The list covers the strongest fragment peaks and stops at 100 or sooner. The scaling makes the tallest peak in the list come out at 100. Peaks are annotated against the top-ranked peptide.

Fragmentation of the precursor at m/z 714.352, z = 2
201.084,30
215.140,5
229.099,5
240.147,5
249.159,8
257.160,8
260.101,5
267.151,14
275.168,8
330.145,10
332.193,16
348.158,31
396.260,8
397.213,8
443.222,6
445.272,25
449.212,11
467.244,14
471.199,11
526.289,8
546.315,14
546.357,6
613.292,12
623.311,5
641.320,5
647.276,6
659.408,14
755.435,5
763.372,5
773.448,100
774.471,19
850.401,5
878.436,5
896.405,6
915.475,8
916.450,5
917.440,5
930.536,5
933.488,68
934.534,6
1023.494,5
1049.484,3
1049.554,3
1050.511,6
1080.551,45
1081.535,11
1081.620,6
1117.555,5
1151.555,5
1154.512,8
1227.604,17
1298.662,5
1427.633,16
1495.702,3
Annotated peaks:
- 201.084: b2+
- 215.140: internal-LT
- 257.160: y2-H2O+
- 275.168: y2+
- 330.145: b3-H2O+
- 332.193: y3+
- 348.158: b3+
- 445.272: y4+
- 467.244: y9++
- 546.315: y5+
- 641.320: y12-NH3++
- 659.408: y6+
- 755.435: y8-H2O+
- 773.448: y8+
- 915.475: y9-H2O+
- 916.450: y9-NH3+
- 933.488: y9+
- 1080.551: y10+
- 1227.604: y11+
- 1298.662: y12+
Match: EAFFC(cam)GGLTLGQK
Posterior probability: 0.99
Alternative assignments: nothing close
Mods: carbamidomethylation on C5
Theoretical neutral mass: 1426.6915 Da
Share of listed intensity explained: 64%
Cleavages seen: 10 of 12
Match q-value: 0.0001
Protein: Profilin (LOC110529807, A0A060Y6S3)
Location: 56-68
Observed mass: 1426.689 Da
Residues the ladder does not order: Q12-K13

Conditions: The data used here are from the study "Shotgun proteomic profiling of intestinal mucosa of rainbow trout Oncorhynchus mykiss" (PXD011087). Sample species: Oncorhynchus mykiss. Sample details: material: posterior intestinal mucosa; treatment: mock exposure (sterile tryptic soya broth); time: 3 days post exposure; extract: FASP tryptic digest. Peptides were generated by digestion with trypsin. Acquisition instrument: TripleTOF 5600.